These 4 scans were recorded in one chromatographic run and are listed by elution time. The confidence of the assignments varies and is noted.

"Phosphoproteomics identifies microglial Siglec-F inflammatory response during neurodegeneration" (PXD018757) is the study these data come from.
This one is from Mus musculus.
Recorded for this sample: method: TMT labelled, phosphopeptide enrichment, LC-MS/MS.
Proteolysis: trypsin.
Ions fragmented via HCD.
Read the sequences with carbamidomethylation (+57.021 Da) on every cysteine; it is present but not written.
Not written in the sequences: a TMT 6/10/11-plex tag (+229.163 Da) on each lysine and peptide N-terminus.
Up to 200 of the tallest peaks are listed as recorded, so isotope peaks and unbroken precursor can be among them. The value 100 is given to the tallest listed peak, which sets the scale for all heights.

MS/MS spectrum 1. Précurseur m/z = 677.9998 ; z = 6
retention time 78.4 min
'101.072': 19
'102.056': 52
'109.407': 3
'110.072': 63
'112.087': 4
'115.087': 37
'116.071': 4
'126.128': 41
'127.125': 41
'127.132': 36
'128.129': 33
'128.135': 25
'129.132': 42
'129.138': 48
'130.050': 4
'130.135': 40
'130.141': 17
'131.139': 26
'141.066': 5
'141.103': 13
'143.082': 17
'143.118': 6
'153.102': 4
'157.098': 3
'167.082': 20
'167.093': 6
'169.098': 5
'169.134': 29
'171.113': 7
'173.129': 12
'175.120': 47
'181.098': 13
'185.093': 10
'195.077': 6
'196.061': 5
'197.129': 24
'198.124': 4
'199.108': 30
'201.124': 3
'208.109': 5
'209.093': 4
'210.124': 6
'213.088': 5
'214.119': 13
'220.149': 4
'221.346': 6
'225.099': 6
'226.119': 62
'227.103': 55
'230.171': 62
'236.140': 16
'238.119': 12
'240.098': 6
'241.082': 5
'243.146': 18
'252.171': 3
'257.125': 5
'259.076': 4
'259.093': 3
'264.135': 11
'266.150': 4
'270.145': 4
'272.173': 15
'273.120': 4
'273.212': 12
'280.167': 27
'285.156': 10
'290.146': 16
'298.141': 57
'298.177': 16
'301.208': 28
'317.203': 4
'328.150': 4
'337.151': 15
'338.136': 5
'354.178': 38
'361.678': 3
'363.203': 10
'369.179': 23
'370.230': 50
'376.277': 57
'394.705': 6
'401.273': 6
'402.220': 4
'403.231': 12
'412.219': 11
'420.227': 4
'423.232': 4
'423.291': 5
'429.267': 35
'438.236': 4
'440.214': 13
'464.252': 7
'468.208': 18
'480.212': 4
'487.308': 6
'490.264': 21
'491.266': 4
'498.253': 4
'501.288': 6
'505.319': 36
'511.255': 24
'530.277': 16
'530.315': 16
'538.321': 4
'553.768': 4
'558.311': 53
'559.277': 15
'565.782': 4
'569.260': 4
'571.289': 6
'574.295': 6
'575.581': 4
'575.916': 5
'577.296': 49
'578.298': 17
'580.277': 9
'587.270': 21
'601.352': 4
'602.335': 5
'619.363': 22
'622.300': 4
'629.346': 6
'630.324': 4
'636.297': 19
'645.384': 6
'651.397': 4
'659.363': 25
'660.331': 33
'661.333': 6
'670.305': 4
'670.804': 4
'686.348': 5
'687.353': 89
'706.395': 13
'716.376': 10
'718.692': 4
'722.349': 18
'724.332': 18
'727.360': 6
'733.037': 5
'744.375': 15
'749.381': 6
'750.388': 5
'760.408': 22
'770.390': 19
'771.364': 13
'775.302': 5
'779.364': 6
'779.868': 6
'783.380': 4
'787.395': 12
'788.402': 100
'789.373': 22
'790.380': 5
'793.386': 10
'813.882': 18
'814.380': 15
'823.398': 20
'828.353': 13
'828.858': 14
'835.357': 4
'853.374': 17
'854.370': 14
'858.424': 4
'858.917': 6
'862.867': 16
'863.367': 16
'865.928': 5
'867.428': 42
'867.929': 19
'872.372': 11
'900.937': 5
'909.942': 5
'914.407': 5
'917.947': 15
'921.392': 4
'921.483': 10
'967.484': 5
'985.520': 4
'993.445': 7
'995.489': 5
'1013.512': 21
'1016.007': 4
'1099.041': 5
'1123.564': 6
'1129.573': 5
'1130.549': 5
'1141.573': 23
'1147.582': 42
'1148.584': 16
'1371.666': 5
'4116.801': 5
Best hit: AQEETPQQPEAAAAVTT(ph)PVTPAGHSHPETNSNEK
Confidence: fair
Not ruled out: AQEETPQQPEAAAAVT(ph)TPVTPAGHSHPETNSNEK, speculative; AQEETPQQPEAAAAVTTPVT(ph)PAGHSHPETNSNEK, speculative
Localization is not certain.
Peaks accounted for (top candidate):
Q immonium: 101.072
E immonium: 102.056
H immonium: 110.072
reporter ion: 126.128
reporter ion: 127.125
reporter ion: 127.132
reporter ion: 128.129
reporter ion: 128.135
reporter ion: 129.132
reporter ion: 129.138
reporter ion: 130.135
reporter ion: 130.141
reporter ion: 131.139
int. AAA: 214.119
int. PAG: 226.119
whole tag: 230.171
int. TPA: 270.145
a1: 273.212
int. PVT-H2O: 280.167
int. AAAA: 285.156
int. PEA: 298.141
int. PVT: 298.177
b1: 301.208
int. ETP: 328.150
int. PQQ: 354.178
int. PEAA: 369.179
y1: 376.277
a2: 401.273
b2: 429.267
int. PEAAA: 440.214
y2-H2O: 487.308
y2: 505.319
int. PEAAAA: 511.255
a3: 530.315
b3: 558.311
y8-NH3²⁺: 565.782
y8²⁺: 574.295
int. PQQPE: 580.277
int. PAGHSH: 587.270
y3-H2O: 601.352
y3-NH3: 602.335
y3: 619.363
a4: 659.363
b4: 687.353
y4: 706.395
a5: 760.408
b5-H2O: 770.390
y12²⁺: 783.380
b5: 788.402
y14-H2O²⁺: 858.424
y14-NH3²⁺: 858.917
y14²⁺: 867.428
y14²⁺+i: 867.929
y15²⁺: 917.947
y6: 921.483
y16²⁺: 967.484
a7: 985.520
b7: 1013.512
y17²⁺: 1016.007
b8-H2O: 1123.564
y8-H2O: 1129.573
y8-NH3: 1130.549
b8: 1141.573
y8: 1147.582
y8+i: 1148.584
y10: 1371.666

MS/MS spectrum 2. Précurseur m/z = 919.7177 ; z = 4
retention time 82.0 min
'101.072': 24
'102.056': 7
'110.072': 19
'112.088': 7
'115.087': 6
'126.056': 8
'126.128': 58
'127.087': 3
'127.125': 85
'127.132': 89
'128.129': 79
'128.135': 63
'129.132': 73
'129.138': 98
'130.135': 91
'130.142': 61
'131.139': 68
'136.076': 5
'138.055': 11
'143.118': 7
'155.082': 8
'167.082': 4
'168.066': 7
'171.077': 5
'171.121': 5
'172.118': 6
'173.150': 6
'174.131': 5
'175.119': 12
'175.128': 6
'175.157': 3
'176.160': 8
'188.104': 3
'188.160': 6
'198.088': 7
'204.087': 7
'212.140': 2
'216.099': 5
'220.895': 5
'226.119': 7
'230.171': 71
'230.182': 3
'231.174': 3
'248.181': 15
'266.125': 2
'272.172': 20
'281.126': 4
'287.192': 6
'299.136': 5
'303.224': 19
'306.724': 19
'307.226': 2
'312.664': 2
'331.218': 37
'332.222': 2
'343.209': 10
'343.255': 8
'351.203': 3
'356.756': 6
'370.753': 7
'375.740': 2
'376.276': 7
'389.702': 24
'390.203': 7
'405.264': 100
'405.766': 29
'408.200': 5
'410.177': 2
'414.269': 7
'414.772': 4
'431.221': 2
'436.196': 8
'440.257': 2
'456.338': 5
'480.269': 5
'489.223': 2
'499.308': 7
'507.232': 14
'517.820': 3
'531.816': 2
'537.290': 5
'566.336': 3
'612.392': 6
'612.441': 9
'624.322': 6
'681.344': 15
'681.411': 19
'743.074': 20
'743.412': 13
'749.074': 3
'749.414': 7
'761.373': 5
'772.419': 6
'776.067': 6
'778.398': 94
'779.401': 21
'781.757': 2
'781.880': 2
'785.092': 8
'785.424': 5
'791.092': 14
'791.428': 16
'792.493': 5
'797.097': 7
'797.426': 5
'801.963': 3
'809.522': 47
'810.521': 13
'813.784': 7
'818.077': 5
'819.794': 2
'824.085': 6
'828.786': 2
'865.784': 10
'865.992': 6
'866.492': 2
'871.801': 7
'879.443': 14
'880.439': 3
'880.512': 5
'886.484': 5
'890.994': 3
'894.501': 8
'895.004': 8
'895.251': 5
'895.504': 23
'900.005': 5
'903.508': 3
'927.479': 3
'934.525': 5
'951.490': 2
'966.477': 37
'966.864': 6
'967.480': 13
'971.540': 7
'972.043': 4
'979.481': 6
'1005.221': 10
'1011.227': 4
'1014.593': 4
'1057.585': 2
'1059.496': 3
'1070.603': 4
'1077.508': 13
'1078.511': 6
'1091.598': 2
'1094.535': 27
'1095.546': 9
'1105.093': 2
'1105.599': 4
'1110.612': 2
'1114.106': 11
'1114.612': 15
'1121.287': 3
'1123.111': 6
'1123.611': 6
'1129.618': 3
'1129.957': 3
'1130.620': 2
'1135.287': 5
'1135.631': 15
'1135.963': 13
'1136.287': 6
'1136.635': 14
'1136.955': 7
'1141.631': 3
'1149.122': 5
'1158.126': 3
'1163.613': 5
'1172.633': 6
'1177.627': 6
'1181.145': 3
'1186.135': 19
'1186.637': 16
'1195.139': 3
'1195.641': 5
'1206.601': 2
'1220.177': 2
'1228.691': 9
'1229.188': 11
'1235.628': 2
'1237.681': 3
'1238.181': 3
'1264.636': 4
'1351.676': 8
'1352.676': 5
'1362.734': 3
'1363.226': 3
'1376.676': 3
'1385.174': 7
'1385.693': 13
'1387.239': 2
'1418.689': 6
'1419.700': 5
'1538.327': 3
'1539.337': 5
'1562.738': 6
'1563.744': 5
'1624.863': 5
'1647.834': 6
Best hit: LLRQS(ph)PPLAGREEEPGLGDSGIQSTPGSGHAPR
Confidence: firm
Peaks accounted for:
Q immonium: 101.072
E immonium: 102.056
H immonium: 110.072
R-NH3 immonium: 112.088
reporter ion: 126.128
int. PG-CO: 127.087
reporter ion: 127.125
reporter ion: 127.132
reporter ion: 128.129
reporter ion: 128.135
reporter ion: 129.132
reporter ion: 129.138
reporter ion: 130.135
reporter ion: 130.142
reporter ion: 131.139
int. PG: 155.082
y1: 175.119
int. QS-CO: 188.104
int. QS-H2O: 198.088
int. QS: 216.099
whole tag: 230.171
whole tag+i: 231.174
int. GHA: 266.125
y2: 272.172
int. PGSG: 299.136
b3²⁺: 306.724
b3²⁺+i: 307.226
y6²⁺: 312.664
y3: 343.209
b1: 343.255
b4²⁺: 370.753
y8²⁺: 389.702
y8²⁺+i: 390.203
b5-H3PO4²⁺: 405.264
b5-H3PO4²⁺+i: 405.766
y9-H2O²⁺: 431.221
int. PGSGH: 436.196
b2: 456.338
y4: 480.269
int. PGSGHA: 507.232
y5: 537.290
b3: 612.441
y6: 624.322
y7: 681.344
y8-NH3: 761.373
y8: 778.398
y8+i: 779.401
b5-H3PO4: 809.522
b5-H3PO4+i: 810.521
y9: 879.443
y9+i: 880.439
b14-H3PO4²⁺: 894.501
b14-H3PO4²⁺+i: 895.004
y10: 966.477
y10+i: 967.480
b16-H3PO4²⁺: 971.540
b16-H3PO4²⁺+i: 972.043
y11-NH3: 1077.508
y11-NH3+i: 1078.511
y11: 1094.535
y11+i: 1095.546
b19-H3PO4²⁺: 1114.106
b19-H3PO4²⁺+i: 1114.612
b21-H3PO4²⁺: 1186.135
b21-H3PO4²⁺+i: 1186.637
b20²⁺: 1206.601
y13: 1264.636
y14: 1351.676
y14+i: 1352.676
y28-NH3²⁺: 1376.676
y28²⁺: 1385.174

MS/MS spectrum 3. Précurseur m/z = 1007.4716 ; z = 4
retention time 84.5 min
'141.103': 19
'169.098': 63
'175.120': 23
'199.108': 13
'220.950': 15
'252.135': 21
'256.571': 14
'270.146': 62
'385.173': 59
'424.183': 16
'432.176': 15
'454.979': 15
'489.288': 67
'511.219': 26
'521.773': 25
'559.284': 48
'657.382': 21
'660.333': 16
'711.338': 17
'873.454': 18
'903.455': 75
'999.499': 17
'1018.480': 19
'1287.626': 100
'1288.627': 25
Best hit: SATPATDGSAT(ph)PATDGSVTPATDGSITPATDGSVTPATDR
Confidence: speculative
Not ruled out: SATPATDGS(ph)ATPATDGSVTPATDGSITPATDGSVTPATDR, speculative; SATPATDGSATPATDGSVT(ph)PATDGSITPATDGSVTPATDR, speculative; SATPATDGSATPATDGSVTPATDGSIT(ph)PATDGSVTPATDR, speculative
Localization is not certain.
Peaks accounted for (top candidate):
int. PA-CO: 141.103
int. PA: 169.098
y1: 175.120
int. TP: 199.108
int. ATP-H2O: 252.135
int. ATP: 270.146
int. PATD: 385.173
b3: 489.288
y5: 559.284
b5: 657.382
y6: 660.333
b7: 873.454
y9: 903.455
b9-H2O: 999.499
y10: 1018.480
y13: 1287.626
y13+i: 1288.627

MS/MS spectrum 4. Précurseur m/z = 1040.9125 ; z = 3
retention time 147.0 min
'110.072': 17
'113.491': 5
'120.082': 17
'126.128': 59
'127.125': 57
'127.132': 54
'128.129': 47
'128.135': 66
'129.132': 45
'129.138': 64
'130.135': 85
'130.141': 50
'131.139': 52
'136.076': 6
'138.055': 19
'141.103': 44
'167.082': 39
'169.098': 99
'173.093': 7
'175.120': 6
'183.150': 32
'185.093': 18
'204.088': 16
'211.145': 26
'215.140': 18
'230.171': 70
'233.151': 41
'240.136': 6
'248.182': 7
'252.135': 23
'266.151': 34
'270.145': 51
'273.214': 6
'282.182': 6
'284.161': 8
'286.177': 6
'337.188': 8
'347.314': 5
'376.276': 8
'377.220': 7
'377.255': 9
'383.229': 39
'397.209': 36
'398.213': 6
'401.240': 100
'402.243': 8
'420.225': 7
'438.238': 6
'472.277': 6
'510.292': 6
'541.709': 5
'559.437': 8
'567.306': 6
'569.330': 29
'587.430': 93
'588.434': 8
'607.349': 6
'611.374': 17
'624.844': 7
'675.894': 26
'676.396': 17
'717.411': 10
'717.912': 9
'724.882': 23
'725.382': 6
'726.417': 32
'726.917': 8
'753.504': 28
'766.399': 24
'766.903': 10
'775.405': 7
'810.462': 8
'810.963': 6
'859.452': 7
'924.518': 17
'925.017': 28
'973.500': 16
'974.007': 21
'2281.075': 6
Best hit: KPS(ph)PTQAAETPALDLPLPSVPAPATL
Confidence: good
Peaks accounted for:
reporter ion: 126.128
reporter ion: 127.125
reporter ion: 127.132
reporter ion: 128.129
reporter ion: 128.135
reporter ion: 129.132
reporter ion: 129.138
reporter ion: 130.135
reporter ion: 130.141
reporter ion: 131.139
int. PA-CO: 141.103
int. PS-H2O: 167.082
int. PA: 169.098
int. AT: 173.093
int. LP-CO: 183.150
int. PS: 185.093
int. LP: 211.145
y2-H2O: 215.140
whole tag: 230.171
y2: 233.151
int. APA: 240.136
int. TPA-H2O: 252.135
int. PAP: 266.151
int. TPA: 270.145
int. PAL: 282.182
int. PSV: 284.161
y3-H2O: 286.177
int. PAPA: 337.188
b3-H3PO4²⁺: 377.255
y4-H2O: 383.229
int. PALD: 397.209
int. PALD+i: 398.213
y4: 401.240
y4+i: 402.243
int. PAPAT: 438.238
y5: 472.277
int. PALDL: 510.292
a1: 559.437
y6: 569.330
b1: 587.430
b1+i: 588.434
int. PALDLP: 607.349
b8-H3PO4²⁺: 611.374
b7²⁺: 624.844
b9-H3PO4²⁺: 675.894
b9-H3PO4²⁺+i: 676.396
b9²⁺: 724.882
b9²⁺+i: 725.382
b10-H3PO4²⁺: 726.417
b10-H3PO4²⁺+i: 726.917
b3-H3PO4: 753.504
b10-H2O²⁺: 766.399
b10-H2O²⁺+i: 766.903
b10²⁺: 775.405
b12-H3PO4²⁺: 810.462
b12-H3PO4²⁺+i: 810.963
b12²⁺: 859.452
b14-H3PO4²⁺: 924.518
b14-H3PO4²⁺+i: 925.017
b14²⁺: 973.500
b14²⁺+i: 974.007